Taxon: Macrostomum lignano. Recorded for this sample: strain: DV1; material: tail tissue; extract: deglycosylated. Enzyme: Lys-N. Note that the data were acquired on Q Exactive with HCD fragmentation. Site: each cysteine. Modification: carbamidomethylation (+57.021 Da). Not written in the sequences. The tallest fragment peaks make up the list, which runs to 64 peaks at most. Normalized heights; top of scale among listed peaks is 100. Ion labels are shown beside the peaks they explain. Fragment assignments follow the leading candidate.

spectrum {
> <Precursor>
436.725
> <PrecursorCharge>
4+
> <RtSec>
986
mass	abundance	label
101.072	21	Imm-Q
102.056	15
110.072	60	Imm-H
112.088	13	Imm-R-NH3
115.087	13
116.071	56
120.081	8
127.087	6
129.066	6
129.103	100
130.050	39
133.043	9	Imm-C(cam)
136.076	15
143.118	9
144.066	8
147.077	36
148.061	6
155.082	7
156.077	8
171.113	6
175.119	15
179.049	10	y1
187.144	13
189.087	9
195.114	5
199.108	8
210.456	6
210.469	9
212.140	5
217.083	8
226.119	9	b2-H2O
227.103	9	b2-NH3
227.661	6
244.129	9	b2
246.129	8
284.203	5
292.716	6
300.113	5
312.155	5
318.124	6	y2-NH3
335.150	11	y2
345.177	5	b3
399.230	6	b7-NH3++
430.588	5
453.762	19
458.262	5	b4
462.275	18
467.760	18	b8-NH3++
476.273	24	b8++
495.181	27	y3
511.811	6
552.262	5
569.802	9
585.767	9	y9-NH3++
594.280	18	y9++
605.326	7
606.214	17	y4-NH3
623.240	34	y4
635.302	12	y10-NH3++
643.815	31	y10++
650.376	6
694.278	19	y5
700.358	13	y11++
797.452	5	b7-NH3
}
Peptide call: KDTIVTRHVAQCRC [0.99]
Formula: C70H122N26O22S2
Calculated monoisotopic mass: 1742.8668 Da
Bonds covered: 10 of 13
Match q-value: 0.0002
Observed mass: 1742.871 Da